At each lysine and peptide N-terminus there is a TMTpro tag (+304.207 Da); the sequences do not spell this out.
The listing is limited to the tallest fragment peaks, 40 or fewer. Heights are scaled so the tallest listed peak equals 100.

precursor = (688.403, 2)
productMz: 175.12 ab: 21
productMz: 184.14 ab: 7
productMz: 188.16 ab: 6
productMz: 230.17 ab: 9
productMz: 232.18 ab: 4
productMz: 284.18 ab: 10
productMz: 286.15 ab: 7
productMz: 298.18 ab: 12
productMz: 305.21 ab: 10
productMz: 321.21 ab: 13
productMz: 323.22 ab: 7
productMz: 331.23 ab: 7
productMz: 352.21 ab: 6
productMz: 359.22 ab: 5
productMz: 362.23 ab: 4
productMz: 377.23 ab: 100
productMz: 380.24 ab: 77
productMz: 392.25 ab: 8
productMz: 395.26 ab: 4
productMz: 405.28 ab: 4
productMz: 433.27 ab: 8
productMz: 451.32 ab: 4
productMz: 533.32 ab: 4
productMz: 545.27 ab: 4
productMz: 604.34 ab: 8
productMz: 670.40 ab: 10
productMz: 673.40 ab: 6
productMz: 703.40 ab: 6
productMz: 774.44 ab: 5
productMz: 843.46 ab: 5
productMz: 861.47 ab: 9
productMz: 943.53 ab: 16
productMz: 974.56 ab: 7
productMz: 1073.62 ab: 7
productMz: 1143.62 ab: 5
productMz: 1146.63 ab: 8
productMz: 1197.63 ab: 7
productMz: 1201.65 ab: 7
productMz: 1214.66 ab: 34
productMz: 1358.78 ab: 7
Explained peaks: y1 175.12, y2-NH3 286.15, intact tag 305.21, a1 405.28, b1 433.27, b3 604.34, y6 673.40, b4 703.40, b5 774.44, b6-H2O 843.46, b6 861.47, y9 943.53, b7 974.56, b8 1073.62
Putative IDs:
- QGNVASLVQR 0.99
Mods: only the fixed ones; Calculated mass: 1374.7904 Da; Protein match: CD2-associated protein (Cd2ap, Q9JLQ0); Taxon: Mus musculus

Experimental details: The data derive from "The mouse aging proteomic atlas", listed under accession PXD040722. The sample was taken from Mus musculus. Peptides were generated by digestion with trypsin. Instrument: Orbitrap Fusion Lumos.